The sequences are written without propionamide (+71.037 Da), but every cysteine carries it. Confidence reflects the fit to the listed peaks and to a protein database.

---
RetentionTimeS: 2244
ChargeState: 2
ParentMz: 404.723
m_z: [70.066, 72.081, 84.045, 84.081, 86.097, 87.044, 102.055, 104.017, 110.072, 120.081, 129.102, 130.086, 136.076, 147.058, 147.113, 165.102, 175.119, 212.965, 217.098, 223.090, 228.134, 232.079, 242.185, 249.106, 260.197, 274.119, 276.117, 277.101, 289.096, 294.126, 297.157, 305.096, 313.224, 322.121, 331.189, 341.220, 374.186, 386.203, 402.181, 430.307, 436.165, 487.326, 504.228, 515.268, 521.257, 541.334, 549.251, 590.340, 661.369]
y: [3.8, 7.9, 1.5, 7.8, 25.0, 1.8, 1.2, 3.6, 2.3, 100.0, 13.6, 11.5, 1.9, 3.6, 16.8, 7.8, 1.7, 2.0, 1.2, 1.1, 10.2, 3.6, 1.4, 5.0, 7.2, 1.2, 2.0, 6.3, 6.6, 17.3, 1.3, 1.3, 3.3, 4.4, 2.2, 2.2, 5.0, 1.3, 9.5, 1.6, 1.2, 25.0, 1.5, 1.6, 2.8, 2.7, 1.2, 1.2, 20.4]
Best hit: FCGGLIK (prob. 99%)
Modified residues: only the fixed ones; Elemental formula: C37H61N9O9S; Calculated mass: 807.4313 Da; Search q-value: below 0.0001; Source protein: Electrogenic sodium bicarbonate cotransporter 1 (SLC4A4, Q9GL77); Protein's organism: Bos taurus; Observed mass: 807.431 Da; Stretches of unproven order: none
Explained peaks:
- 120.08: immonium F
- 487.33: y5
- 86.10: immonium L/I
- 661.37: y6
- 294.13: a2
- 147.11: y1
- 129.10: y1-H2O
- 130.09: y1-NH3
- 228.13: int GGL
- 402.18: int CGGL
- 84.08: immonium K-NH3
- 260.20: y2
- 289.10: int CGG
- 322.12: b2
- 521.26: a5
- 341.22: int GGLI
- 331.19: y6++
- 430.31: y4
- 242.19: y2-H2O
- 549.25: b5
- 436.17: b4

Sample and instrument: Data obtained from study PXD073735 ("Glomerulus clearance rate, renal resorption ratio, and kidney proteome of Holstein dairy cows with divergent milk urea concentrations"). Sample origin: Bos taurus. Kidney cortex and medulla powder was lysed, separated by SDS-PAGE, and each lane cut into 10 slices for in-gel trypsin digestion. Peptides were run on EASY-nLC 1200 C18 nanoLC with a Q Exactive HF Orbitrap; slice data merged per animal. The sample: strain: German Holstein; material: kidney cortex and medulla; medium: total mixed ration, 15% crude protein. Digestion protease: trypsin. The experiment used Q Exactive HF as its mass spectrometer.